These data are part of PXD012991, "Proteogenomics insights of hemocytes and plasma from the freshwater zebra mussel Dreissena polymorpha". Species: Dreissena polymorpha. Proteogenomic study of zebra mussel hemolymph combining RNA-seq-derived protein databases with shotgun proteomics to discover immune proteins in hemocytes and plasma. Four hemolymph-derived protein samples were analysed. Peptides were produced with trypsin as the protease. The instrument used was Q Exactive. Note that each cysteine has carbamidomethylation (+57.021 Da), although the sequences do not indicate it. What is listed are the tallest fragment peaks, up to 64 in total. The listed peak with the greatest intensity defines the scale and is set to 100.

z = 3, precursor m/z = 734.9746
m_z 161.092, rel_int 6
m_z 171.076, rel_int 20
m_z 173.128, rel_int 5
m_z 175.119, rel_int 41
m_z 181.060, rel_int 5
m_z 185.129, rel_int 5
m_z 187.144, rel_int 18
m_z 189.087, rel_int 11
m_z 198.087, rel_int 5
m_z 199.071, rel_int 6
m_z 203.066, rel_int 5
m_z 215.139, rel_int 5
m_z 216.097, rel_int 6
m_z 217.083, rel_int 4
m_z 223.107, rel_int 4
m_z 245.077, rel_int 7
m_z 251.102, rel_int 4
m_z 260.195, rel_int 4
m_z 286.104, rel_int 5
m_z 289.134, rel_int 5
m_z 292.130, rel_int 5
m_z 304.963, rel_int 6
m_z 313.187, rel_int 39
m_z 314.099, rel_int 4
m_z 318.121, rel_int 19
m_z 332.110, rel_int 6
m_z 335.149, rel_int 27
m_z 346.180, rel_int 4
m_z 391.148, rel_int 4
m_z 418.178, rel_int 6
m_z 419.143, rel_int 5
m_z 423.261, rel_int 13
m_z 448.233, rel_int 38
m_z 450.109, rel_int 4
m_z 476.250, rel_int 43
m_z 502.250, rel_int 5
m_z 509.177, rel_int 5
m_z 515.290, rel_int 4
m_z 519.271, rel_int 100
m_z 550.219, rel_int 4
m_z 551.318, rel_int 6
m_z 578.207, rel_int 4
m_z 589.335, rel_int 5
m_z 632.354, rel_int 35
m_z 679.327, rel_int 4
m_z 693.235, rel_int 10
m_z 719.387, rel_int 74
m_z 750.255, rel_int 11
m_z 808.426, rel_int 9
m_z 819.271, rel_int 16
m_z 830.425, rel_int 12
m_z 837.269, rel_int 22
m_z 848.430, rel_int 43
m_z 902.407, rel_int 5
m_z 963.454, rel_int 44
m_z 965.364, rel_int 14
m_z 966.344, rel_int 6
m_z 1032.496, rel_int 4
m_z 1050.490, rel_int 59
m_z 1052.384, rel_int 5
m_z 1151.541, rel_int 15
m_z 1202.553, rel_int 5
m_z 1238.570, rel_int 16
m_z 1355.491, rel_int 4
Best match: KCECDGSQSTSDESIALCR 0.99
Molecular formula: C83H139N27O37S3; Monoisotopic mass: 2201.8987 Da; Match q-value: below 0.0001; Order not fixed by the main ion series: K1-C2
Identified fragments:
175.12	y1
335.15	y2
448.23	y3
519.27	y4
632.35	y5
719.39	y6
848.43	y7
963.45	y8
1050.49	y9
1151.54	y10
1238.57	y11
289.13	b2
418.18	b3
578.21	b4
693.24	b5
750.26	b6
419.14	b7²⁺
1052.38	b9
1355.49	b12
318.12	y2-NH3
502.25	y4-NH3
830.43	y7-H2O
819.27	b7-H2O
161.09	ST-CO internal
171.08	ST-H2O internal
185.13	IA internal
189.09	ST internal
198.09	SQ-H2O internal
199.07	ES-H2O internal
203.07	SD internal
216.10	SQ internal
217.08	ES internal
245.08	DE internal
314.10	SDE-H2O internal
332.11	SDE internal
391.15	STSD internal
450.11	CEC internal